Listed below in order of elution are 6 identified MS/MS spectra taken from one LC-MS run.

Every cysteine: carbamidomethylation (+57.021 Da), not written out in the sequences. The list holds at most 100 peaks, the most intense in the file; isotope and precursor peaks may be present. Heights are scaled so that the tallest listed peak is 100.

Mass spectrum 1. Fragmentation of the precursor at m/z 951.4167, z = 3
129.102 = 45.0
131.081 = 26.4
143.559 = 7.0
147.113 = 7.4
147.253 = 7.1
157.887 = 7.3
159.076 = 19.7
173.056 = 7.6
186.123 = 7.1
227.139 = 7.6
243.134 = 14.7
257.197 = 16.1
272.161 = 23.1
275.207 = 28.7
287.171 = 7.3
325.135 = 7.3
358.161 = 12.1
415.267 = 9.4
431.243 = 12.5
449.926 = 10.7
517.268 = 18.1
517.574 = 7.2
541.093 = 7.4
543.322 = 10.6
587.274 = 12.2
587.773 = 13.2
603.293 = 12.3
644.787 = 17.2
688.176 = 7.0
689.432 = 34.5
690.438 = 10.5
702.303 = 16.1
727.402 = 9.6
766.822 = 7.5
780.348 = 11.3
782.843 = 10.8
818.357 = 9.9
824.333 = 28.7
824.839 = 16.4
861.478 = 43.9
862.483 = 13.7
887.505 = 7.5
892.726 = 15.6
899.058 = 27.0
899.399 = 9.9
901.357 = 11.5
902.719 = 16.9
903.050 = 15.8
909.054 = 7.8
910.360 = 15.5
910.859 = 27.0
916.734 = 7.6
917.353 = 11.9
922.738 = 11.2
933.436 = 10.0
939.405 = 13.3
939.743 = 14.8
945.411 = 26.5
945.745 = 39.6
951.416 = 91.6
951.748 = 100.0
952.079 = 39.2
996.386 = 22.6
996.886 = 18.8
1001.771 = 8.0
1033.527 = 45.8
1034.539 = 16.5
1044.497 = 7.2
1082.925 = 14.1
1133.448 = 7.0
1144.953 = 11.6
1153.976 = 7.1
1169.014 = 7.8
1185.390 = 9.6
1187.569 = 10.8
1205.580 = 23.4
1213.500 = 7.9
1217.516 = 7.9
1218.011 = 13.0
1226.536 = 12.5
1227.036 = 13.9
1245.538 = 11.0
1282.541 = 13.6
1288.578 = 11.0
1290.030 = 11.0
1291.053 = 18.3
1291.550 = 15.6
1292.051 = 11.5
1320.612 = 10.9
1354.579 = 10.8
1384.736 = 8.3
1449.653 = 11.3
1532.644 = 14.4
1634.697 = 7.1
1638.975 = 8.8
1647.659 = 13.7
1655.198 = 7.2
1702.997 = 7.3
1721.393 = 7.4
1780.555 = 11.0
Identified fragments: 147.113: y1; 275.207: y2; 689.432: y7; 861.478: y9; 431.243: y9^2; 1033.527: y11; 517.268: y11^2; 1205.580: y13; 603.293: y13^2; 1320.612: y14; 1449.653: y15; 782.843: y16^2; 1169.014: y22^2; 1226.536: y23^2; 1291.053: y24^2; 159.076: b2; 272.161: b3; 1044.497: b9; 587.274: b10^2; 1288.578: b11; 644.787: b11^2; 702.303: b12^2; 1532.644: b13; 766.822: b13^2; 1647.659: b14; 824.333: b14^2; 910.360: b16^2; 996.386: b18^2; 129.102: y1-H2O; 257.197: y2-H2O; 1187.569: y13-H2O; 1217.516: y23-H2O^2; 1218.011: y23-NH3^2; 1282.541: y24-NH3^2; 901.357: b16-H2O^2; 131.081: a2; 945.411: precursor-H2O^3; 951.416: precursor^3; 173.056: DG internal; 186.123: GK internal; 243.134: LE internal; 287.171: TGK internal; 358.161: LED internal; 415.267: TGKK internal; 587.773: b10^2 isotope; 690.438: y7 isotope; 824.839: b14^2 isotope; 862.483: y9 isotope; 910.859: b16^2 isotope; 945.745: precursor-H2O^3 isotope; 951.748: precursor^3 isotope; 952.079: precursor^3 2nd isotope; 996.886: b18^2 isotope; 1034.539: y11 isotope; 1227.036: y23^2 isotope; 1291.550: y24^2 isotope; 1292.051: y24^2 2nd isotope
Ranked matches:
  SALEDKERDEDDEDGDGDGDGATGKKK (99%)
Calculated mass: 2851.2228 Da
Protein's organism: Homo sapiens
Measured neutral mass: 2851.228 Da
Residues the ladder does not order: S1-A2, K6-D9, G15-D16, G17-D18, G19-D20, G21-K25

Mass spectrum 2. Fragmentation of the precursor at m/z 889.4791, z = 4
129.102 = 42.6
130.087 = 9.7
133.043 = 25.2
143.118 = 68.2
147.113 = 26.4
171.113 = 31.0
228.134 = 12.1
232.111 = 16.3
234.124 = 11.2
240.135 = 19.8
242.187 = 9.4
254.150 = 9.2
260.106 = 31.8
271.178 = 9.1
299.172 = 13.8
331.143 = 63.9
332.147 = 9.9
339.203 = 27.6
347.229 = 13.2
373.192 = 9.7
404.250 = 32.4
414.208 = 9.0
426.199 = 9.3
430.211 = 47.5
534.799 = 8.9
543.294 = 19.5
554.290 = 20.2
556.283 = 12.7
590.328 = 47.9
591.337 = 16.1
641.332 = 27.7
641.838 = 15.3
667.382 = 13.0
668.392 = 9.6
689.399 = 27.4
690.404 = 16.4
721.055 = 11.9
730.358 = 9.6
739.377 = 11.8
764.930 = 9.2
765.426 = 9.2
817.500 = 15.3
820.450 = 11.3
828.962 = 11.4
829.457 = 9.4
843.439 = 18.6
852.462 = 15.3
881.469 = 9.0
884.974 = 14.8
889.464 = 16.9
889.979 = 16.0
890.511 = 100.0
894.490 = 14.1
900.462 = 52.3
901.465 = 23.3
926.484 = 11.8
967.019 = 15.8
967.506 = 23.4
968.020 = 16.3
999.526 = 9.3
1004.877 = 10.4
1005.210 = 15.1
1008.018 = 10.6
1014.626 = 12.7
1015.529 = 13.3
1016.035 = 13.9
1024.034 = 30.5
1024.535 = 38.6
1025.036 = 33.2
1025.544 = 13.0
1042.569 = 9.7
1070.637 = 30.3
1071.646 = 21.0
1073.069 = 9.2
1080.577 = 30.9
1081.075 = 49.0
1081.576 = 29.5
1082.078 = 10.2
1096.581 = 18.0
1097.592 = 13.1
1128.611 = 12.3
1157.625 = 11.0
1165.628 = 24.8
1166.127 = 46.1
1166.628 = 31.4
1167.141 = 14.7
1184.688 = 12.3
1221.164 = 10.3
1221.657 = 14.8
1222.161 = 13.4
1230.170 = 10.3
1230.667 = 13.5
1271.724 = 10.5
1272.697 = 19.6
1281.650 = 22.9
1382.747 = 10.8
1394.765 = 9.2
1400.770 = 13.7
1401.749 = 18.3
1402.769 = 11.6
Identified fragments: 147.113: y1; 347.229: y3; 404.250: y4; 590.328: y5; 689.399: y6; 817.500: y7; 1070.637: y10; 1184.688: y11; 1271.724: y12; 1400.770: y13; 764.930: y14^2; 828.962: y15^2; 967.019: y17^2; 1024.034: y18^2; 1080.577: y19^2; 1165.628: y21^2; 1128.611: y31^3; 171.113: b2; 331.143: b3; 430.211: b4; 543.294: b5; 843.439: b8; 900.462: b9; 1096.581: b11; 1281.650: b13; 641.332: b13^2; 1394.765: b14; 884.974: b17^2; 129.102: y1-H2O; 130.087: y1-NH3; 242.187: y2-H2O; 1382.747: y13-H2O; 820.450: y15-NH3^2; 1015.529: y18-NH3^2; 1221.164: y22-NH3^2; 143.118: a2; 228.134: VQ internal; 232.111: VC-CO internal; 254.150: GPV internal; 260.106: VC internal; 299.172: QGI internal; 373.192: CVL internal; 133.043: Imm-C(cam); 332.147: b3 isotope; 591.337: y5 isotope; 641.838: b13^2 isotope; 690.404: y6 isotope; 765.426: y14^2 isotope; 829.457: y15^2 isotope; 901.465: b9 isotope; 1016.035: y18-NH3^2 isotope; 1024.535: y18^2 isotope; 1025.036: y18^2 2nd isotope; 1025.544: y18^2 3rd isotope; 1071.646: y10 isotope; 1081.075: y19^2 isotope; 1081.576: y19^2 2nd isotope; 1082.078: y19^2 3rd isotope; 1097.592: b11 isotope; 1166.127: y21^2 isotope; 1166.628: y21^2 2nd isotope; 1221.657: y22-NH3^2 isotope; 1222.161: y22-NH3^2 2nd isotope
Ranked matches:
  AVCVLKGDGPVQGIINFEQKESNGPVKVWGSIK at M+1 (90%)
Calculated mass: 3552.8763 Da
Protein's organism: Homo sapiens
Measured neutral mass: 3553.887 Da (M+1 peak)
Residues the ladder does not order: A1-V2, K6-D8, P10-V11, G24-V26, S31-I32

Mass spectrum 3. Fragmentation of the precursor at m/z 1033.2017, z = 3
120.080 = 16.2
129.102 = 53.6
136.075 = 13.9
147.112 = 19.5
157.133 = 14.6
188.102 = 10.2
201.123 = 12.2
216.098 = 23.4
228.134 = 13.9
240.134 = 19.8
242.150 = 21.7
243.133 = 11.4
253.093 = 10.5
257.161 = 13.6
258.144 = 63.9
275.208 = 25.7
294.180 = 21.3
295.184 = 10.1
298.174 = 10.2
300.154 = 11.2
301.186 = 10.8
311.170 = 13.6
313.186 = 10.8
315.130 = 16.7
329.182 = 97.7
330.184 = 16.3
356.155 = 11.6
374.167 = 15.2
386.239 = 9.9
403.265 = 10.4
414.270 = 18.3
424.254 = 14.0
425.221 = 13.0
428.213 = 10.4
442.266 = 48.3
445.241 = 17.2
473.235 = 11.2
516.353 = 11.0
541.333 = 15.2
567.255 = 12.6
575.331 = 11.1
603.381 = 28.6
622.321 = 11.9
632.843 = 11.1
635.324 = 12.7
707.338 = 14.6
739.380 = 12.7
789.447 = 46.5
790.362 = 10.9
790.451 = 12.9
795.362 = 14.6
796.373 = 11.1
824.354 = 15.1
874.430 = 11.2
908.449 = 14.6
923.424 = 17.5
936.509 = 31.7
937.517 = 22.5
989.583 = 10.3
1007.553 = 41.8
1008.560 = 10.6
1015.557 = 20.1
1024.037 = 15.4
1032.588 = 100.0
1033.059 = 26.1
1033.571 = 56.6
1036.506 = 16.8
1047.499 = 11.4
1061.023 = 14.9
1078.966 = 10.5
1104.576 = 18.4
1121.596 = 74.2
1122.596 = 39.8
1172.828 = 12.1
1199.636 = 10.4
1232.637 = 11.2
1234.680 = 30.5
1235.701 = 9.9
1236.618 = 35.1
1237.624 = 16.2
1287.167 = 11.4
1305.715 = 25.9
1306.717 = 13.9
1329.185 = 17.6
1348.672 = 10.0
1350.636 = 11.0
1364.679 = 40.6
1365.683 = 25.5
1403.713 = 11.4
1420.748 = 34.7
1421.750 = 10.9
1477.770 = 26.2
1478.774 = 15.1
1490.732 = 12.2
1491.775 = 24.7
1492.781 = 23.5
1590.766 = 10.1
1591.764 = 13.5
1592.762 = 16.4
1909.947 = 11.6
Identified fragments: 147.112: y1; 275.208: y2; 403.265: y3; 516.353: y4; 603.381: y5; 789.447: y7; 936.509: y8; 1007.553: y9; 1234.680: y11; 1305.715: y12; 1420.748: y13; 1491.775: y14; 258.144: b3; 329.182: b4; 442.266: b5; 541.333: b6; 1121.596: b11; 1236.618: b12; 1364.679: b13; 1477.770: b14; 739.380: b14^2; 129.102: y1-H2O; 386.239: y3-NH3; 1403.713: y13-NH3; 240.134: b3-H2O; 311.170: b4-H2O; 424.254: b5-H2O; 1104.576: b11-NH3; 301.186: a4; 414.270: a5; 188.102: SQ-CO internal; 201.123: SL internal; 216.098: SQ internal; 228.134: IN internal; 242.150: QL internal; 253.093: HD internal; 257.161: QK internal; 300.154: DAI internal; 313.186: LQA internal; 315.130: QAD internal; 428.213: LQAD internal; 120.080: Imm-F; 330.184: b4 isotope; 790.451: y7 isotope; 937.517: y8 isotope; 1008.560: y9 isotope; 1122.596: b11 isotope; 1237.624: b12 isotope; 1306.717: y12 isotope; 1365.683: b13 isotope; 1421.750: y13 isotope; 1478.774: b14 isotope; 1492.781: y14 isotope
Ranked matches:
  SGLAIVSQHDLDQLQADAINAFGESLQKK at M+1 (90%)
Calculated mass: 3095.5887 Da
Protein's organism: Homo sapiens
Measured neutral mass: 3096.583 Da (M+1 peak)
Residues the ladder does not order: S1-L3, S7-L11, I19-N20, G23-E24

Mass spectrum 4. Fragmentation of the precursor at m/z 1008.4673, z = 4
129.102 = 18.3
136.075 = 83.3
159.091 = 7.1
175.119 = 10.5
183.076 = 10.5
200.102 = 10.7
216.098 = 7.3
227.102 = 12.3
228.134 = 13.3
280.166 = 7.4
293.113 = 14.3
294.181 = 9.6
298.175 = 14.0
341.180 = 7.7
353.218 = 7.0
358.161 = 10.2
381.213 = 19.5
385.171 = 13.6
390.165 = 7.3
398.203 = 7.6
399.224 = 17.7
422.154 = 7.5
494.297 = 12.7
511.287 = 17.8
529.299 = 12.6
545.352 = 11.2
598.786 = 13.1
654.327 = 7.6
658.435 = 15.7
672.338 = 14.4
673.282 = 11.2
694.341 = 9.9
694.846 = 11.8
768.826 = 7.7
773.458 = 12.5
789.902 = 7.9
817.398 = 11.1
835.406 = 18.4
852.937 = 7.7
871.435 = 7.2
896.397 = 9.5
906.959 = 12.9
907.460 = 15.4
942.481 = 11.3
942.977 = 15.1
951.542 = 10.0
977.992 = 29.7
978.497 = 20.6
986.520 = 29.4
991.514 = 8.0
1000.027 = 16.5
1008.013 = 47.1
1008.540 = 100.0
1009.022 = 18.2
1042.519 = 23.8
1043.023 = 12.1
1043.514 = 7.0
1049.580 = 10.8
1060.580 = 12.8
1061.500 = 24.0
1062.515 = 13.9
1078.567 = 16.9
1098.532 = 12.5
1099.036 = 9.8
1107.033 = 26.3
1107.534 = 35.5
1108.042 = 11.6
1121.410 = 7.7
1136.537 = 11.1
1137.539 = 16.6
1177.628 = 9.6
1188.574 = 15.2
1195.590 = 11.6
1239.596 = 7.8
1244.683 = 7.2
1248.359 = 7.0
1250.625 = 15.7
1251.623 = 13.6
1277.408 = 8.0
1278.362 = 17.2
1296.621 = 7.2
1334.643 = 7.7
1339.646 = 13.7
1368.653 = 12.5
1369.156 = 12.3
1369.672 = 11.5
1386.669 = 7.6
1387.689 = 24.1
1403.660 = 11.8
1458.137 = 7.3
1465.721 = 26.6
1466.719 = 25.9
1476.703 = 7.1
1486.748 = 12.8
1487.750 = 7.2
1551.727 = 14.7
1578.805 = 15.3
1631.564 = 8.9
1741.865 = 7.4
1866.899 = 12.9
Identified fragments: 545.352: y4; 658.435: y5; 773.458: y6; 1049.580: y8; 1177.628: y9; 1465.721: y11; 1578.805: y12; 789.902: y12^2; 1741.865: y13; 871.435: y13^2; 906.959: y14^2; 942.481: y15^2; 977.992: y16^2; 1042.519: y17^2; 1107.033: y18^2; 1188.574: y19^2; 1296.621: y21^2; 1368.653: y23^2; 298.175: b3; 399.224: b4; 672.338: b6; 835.406: b7; 1061.500: b9; 129.102: y1-H2O; 1866.899: y15-NH3; 1098.532: y18-NH3^2; 1476.703: y25-H2O^2; 280.166: b3-H2O; 381.213: b4-H2O; 494.297: b5-H2O; 654.327: b6-H2O; 817.398: b7-H2O; 216.098: AGS internal; 227.102: PE internal; 228.134: LN internal; 293.113: EY internal; 358.161: EDL internal; 390.165: YPE internal; 422.154: YEE internal; 136.075: Imm-Y; 907.460: y14^2 isotope; 942.977: y15^2 isotope; 978.497: y16^2 isotope; 1043.023: y17^2 isotope; 1099.036: y18-NH3^2 isotope; 1107.534: y18^2 isotope; 1108.042: y18^2 2nd isotope; 1369.156: y23^2 isotope; 1466.719: y11 isotope
Ranked matches:
  SPLTICYPEYAGSN[Deamidated]TYEEAAAYIQCQFEDLNKRK (90%)
  SPLTICYPEYAGSNTYEEAAAYIQCQFEDLNKRK at M+1 (10%)
Calculated mass: 4029.8401 Da
Protein's organism: Homo sapiens
Measured neutral mass: 4029.840 Da
Residues the ladder does not order: S1-L3, I5-C6, P8-E9, Y10-A11, G12-S13, N14-T15, Q24-C25, F27-E28, N31-K34

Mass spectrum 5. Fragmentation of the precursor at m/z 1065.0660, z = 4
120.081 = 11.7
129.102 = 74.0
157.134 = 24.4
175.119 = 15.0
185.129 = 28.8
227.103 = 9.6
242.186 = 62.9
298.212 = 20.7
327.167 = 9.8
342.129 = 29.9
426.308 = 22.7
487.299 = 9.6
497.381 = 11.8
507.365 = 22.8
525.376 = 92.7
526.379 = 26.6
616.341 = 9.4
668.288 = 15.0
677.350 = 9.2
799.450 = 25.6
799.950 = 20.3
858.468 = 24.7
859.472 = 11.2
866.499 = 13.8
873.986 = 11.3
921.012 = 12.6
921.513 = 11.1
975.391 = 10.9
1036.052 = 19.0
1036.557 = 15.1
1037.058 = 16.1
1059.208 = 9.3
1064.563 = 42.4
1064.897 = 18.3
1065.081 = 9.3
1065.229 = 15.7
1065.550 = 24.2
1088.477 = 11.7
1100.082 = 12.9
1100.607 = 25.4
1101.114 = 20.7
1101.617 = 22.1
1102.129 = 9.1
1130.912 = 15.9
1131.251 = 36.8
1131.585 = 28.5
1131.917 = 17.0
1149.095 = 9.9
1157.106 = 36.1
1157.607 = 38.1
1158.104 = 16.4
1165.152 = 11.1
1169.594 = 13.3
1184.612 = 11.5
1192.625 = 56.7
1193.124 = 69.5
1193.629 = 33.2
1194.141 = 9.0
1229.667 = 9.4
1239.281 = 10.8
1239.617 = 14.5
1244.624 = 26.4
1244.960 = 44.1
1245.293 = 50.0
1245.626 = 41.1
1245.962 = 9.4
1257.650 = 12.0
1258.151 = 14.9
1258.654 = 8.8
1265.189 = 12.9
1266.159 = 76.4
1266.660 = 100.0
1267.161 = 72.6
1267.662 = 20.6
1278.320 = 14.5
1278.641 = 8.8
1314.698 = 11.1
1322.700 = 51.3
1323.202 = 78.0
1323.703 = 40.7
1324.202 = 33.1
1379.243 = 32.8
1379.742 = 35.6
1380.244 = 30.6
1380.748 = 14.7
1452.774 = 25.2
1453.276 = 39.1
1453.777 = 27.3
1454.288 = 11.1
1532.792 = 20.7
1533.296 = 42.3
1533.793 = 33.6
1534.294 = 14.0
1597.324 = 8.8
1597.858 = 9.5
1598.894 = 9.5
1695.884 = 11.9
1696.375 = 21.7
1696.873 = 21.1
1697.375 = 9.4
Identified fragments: 175.119: y1; 487.299: y4; 616.341: y5; 858.468: y7; 799.450: y13^2; 921.012: y15^2; 1036.052: y17^2; 1100.082: y18^2; 1157.106: y19^2; 1192.625: y20^2; 1266.159: y21^2; 1322.700: y22^2; 1379.243: y23^2; 1452.774: y24^2; 1532.792: y25^2; 1695.884: y28^2; 1130.912: y28^3; 1244.624: y31^3; 185.129: b2; 298.212: b3; 426.308: b4; 525.376: b5; 866.499: b8; 1257.650: y21-NH3^2; 507.365: b5-H2O; 157.134: a2; 497.381: a5; 227.103: PE internal; 242.186: LK internal; 327.167: PTQ internal; 342.129: PED internal; 668.288: PEDPTQ internal; 120.081: Imm-F; 526.379: b5 isotope; 799.950: y13^2 isotope; 859.472: y7 isotope; 921.513: y15^2 isotope; 1036.557: y17^2 isotope; 1037.058: y17^2 2nd isotope; 1131.251: y28^3 isotope; 1131.585: y28^3 2nd isotope; 1131.917: y28^3 3rd isotope; 1157.607: y19^2 isotope; 1158.104: y19^2 2nd isotope; 1193.124: y20^2 isotope; 1193.629: y20^2 2nd isotope; 1244.960: y31^3 isotope; 1245.293: y31^3 2nd isotope; 1245.626: y31^3 3rd isotope; 1258.151: y21-NH3^2 isotope; 1258.654: y21-NH3^2 2nd isotope; 1266.660: y21^2 isotope; 1267.161: y21^2 2nd isotope; 1267.662: y21^2 3rd isotope; 1323.202: y22^2 isotope; 1323.703: y22^2 2nd isotope; 1324.202: y22^2 3rd isotope; 1379.742: y23^2 isotope; 1380.244: y23^2 2nd isotope; 1380.748: y23^2 3rd isotope; 1453.276: y24^2 isotope; 1453.777: y24^2 2nd isotope; 1454.288: y24^2 3rd isotope; 1533.296: y25^2 isotope; 1533.793: y25^2 2nd isotope; 1534.294: y25^2 3rd isotope; 1696.375: y28^2 isotope; 1696.873: y28^2 2nd isotope; 1697.375: y28^2 3rd isotope
Ranked matches:
  AILKVPEDPTQCFLLFANQTEKDIILREDLEELQAR at M+1 (90%)
Calculated mass: 4255.2199 Da
Protein's organism: Homo sapiens
Measured neutral mass: 4256.235 Da (M+1 peak)
Residues the ladder does not order: A1-I2, P6-D8, P9-Q11, T20-E21, K22-D23, I24-D29, L30-E31, L33-A35

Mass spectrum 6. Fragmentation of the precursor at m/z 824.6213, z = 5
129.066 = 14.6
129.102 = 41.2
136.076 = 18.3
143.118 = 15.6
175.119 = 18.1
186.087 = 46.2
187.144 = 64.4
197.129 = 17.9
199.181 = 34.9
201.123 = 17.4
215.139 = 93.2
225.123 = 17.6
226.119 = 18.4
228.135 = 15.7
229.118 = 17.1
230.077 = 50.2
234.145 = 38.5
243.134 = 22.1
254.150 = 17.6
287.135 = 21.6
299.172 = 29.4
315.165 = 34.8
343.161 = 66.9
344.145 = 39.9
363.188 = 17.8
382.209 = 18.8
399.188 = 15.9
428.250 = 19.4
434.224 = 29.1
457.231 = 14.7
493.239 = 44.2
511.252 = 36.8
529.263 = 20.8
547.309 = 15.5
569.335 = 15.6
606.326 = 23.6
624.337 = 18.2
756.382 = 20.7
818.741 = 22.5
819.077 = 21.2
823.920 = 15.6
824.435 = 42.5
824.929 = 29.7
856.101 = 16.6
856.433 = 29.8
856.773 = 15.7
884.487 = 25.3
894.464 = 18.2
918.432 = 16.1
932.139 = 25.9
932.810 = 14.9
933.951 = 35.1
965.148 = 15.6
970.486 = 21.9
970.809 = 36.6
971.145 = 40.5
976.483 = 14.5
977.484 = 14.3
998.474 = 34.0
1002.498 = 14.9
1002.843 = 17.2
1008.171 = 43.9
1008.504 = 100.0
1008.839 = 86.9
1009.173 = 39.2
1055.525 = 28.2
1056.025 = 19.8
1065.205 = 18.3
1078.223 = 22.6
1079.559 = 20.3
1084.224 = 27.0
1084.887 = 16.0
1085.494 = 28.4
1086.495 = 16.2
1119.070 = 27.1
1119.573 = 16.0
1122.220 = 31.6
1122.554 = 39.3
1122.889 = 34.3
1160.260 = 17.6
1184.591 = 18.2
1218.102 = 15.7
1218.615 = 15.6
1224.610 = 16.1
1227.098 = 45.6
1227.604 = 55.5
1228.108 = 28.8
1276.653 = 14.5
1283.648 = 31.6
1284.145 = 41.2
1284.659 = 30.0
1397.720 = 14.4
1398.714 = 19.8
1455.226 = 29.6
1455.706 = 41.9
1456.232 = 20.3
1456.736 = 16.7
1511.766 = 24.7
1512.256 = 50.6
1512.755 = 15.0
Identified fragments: 234.145: y2; 363.188: y3; 434.224: y4; 547.309: y5; 884.487: y8; 933.951: y16^2; 998.474: y17^2; 1119.070: y19^2; 1227.098: y21^2; 1283.648: y22^2; 856.101: y22^3; 1397.720: y24^2; 932.139: y24^3; 1455.226: y25^2; 970.486: y25^3; 1511.766: y26^2; 1008.171: y26^3; 1122.220: y30^3; 243.134: b2; 529.263: b5; 129.102: y1-H2O; 1218.102: y21-H2O^2; 225.123: b2-H2O; 511.252: b5-H2O; 624.337: b6-H2O; 1079.559: b11-H2O; 215.139: a2; 228.135: GGI internal; 230.077: DGG internal; 287.135: GQT internal; 299.172: LGQ internal; 343.161: IDGG internal; 344.145: LDD internal; 457.231: ILDD internal; 136.076: Imm-Y; 856.433: y22^3 isotope; 856.773: y22^3 2nd isotope; 1008.504: y26^3 isotope; 1008.839: y26^3 2nd isotope; 1009.173: y26^3 3rd isotope; 1119.573: y19^2 isotope; 1122.554: y30^3 isotope; 1122.889: y30^3 2nd isotope; 1227.604: y21^2 isotope; 1228.108: y21^2 2nd isotope; 1284.145: y22^2 isotope; 1512.256: y26^2 isotope; 1512.755: y26^2 2nd isotope
Ranked matches:
  ELGQTLIDGGILDDIISEKLEAFNSRYEDLSHLAESK (99%)
Calculated mass: 4118.0695 Da
Protein's organism: Homo sapiens
Measured neutral mass: 4118.070 Da
Residues the ladder does not order: E1-L2, G3-T5, D8-I11, D14-I15, S17-E18, K19-L20, A22-D29, L30-H32, S36-K37

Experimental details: Source organism: Homo sapiens. Digest: trypsin. Precursor fragmentation: HCD.